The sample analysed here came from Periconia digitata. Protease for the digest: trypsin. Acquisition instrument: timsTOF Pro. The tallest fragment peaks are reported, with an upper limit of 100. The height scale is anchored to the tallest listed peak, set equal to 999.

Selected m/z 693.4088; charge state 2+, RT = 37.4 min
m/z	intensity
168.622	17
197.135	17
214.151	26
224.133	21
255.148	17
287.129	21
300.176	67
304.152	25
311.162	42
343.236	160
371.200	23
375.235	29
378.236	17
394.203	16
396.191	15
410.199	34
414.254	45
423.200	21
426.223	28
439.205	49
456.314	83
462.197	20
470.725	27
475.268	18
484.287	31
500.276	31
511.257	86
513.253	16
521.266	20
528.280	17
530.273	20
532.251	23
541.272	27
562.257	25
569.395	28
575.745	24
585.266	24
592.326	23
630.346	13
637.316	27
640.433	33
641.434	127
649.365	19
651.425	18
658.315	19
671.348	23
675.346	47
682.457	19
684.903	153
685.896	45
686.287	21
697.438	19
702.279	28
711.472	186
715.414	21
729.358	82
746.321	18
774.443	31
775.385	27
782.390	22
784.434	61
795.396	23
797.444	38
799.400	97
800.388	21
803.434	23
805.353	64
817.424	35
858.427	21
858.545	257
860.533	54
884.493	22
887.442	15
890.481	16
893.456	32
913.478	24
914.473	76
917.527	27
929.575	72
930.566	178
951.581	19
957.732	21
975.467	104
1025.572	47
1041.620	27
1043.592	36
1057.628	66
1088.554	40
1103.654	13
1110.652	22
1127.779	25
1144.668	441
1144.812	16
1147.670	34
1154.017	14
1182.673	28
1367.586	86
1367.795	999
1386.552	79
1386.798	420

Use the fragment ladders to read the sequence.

For the precursor at m/z 693.4088 in charge state 2+, the neutral mass is 1384.803 Da.

y ladder as read from the C-terminus, with water plus a proton (19.018) as the base:
y? 343.236: +324.218 = residues left unassigned
y? 456.314: +113.078 = L/I
y? 569.395: +113.081 = L/I
y? 640.433: +71.038 = A
y? 711.472: +71.039 = A
y? 858.545: +147.073 = F
y? 929.575: +71.030 = A
y? 1057.628: +128.053 = Q
y? 1144.668: +87.040 = S
MH+ - last y ion: 241.14 = a mass that would fit L/I + Q

The b-ion series, read from the N-terminus, with a start of 1.007 (one proton):
b? 528.280: +527.273 = residues left unassigned
b? 675.346: +147.066 = F
b? 817.424: +142.078 = possibly A + A
b? 1043.592: +226.168 = possibly L/I + L/I
Going from the last b ion to the whole peptide (MH+ minus water): 324.21 = residues left unassigned

From these steps alone: <241.14>SQAFAALL<324.218>. Mass does not tell L from I, so L stands for either.

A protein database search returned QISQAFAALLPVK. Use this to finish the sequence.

241.14 Da is QI, whose residues add up to 241.143.
324.218 Da is PVK, whose residues add up to 324.216.
Peptide mass: 1384.808 Da (calculated).

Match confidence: 99%
Annotated peaks: y3 at 343.236, y4 at 456.314, y5 at 569.395, y6 at 640.433, y7 at 711.472, y8 at 858.545, y9 at 929.575, y10 at 1057.628, y11 at 1144.668, b5 at 528.280, b6 at 675.346, b8 at 817.424, b10 at 1043.592, b5-NH3 at 511.257, b6-NH3 at 658.315, b7-NH3 at 729.358, b8-H2O at 799.400, b8-NH3 at 800.388, b9-NH3 at 913.478, b10-H2O at 1025.572, a2 at 214.151, precursor-NH3++ at 684.903